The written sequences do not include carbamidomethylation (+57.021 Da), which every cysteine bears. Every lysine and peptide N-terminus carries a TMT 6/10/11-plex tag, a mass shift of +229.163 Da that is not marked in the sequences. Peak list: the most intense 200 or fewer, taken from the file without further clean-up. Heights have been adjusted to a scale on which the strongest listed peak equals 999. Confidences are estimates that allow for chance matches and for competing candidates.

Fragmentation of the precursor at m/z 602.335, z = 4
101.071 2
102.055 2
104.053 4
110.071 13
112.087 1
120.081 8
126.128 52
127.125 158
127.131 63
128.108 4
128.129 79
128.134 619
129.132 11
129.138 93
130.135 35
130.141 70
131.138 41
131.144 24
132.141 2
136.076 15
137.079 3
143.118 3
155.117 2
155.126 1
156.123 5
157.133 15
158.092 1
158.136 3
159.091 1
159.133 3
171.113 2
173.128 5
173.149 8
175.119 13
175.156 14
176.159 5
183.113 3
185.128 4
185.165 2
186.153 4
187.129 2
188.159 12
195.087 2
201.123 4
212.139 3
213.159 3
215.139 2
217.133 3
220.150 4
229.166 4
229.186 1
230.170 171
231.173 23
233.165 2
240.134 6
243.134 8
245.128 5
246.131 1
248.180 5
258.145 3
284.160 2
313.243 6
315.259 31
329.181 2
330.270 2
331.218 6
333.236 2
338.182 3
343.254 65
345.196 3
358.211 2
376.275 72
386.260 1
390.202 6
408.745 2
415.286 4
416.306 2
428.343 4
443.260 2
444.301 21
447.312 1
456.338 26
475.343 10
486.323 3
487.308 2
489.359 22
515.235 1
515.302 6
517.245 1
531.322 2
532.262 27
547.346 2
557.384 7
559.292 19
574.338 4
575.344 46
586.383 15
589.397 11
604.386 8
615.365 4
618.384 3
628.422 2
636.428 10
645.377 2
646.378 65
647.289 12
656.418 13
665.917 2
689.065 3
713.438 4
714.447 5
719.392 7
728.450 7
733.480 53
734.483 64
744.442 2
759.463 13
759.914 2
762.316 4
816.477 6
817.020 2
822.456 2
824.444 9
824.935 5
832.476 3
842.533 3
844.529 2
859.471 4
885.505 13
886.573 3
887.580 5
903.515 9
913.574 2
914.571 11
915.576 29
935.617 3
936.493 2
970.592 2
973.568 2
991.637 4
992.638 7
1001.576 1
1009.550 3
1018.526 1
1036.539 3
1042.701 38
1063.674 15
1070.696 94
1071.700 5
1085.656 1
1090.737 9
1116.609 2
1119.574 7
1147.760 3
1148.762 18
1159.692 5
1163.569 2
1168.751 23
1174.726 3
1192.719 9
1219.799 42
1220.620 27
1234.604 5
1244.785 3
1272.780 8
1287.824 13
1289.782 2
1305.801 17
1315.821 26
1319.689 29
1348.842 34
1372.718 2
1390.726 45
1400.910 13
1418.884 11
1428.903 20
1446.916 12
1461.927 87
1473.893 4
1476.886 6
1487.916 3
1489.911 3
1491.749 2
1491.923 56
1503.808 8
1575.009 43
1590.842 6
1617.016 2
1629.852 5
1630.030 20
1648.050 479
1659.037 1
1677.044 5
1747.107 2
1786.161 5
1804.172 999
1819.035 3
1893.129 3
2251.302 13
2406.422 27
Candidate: TLMALGSLAVTKN[Deamidated]DGHYR
Confidence: 0.85
Next best: none close
Modified residues: deamidation on N13
Formula: C100[13C]8H178N26[15N]2O31S
Calculated mass: 2405.3143 Da
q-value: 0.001
From protein: Transgelin (TAGLN, Q01995)
Residues: 129-146
Taxon: Homo sapiens
Stretches of unproven order: G15-H16
Fragment ions:
ion	m/z
y1	175.119
y2	338.182
y4	532.262
y5	647.289
y6	762.316
y7	1119.574
y8	1220.620
y9	1319.689
y10	1390.726
y11	1503.808
y12	1590.842
b1	331.218
b2	444.301
b3	575.344
b4	646.378
b5	759.463
b6	816.477
b7	903.515
b17++	1116.609
y1-NH3	158.092
y4-NH3	515.235
y10-H2O	1372.718
y13-H2O	1629.852
b7-H2O	885.505
a2	416.306
a3	547.346
a4	618.384
immonium M	104.053
immonium H	110.071
immonium R-NH3	112.087
immonium Y	136.076
intact tag	230.170
reporter	126.128
reporter	127.125
reporter	127.131
reporter	128.129
reporter	128.134
reporter	129.132
reporter	129.138
reporter	130.135
reporter	130.141
reporter	131.138
reporter	131.144
reporter isotope	132.141
immonium Y isotope	137.079
intact tag isotope	231.173

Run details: The sample material stems from Homo sapiens. Sample conditions: material: esophageal biopsy; multiplexed: Barrett's esophagus, paired adjacent normal and non-Barrett's control biopsies. Cleaved with trypsin. The data come from Q Exactive HF-X. The software merged each recognised isotope cluster into one peak at charge 1.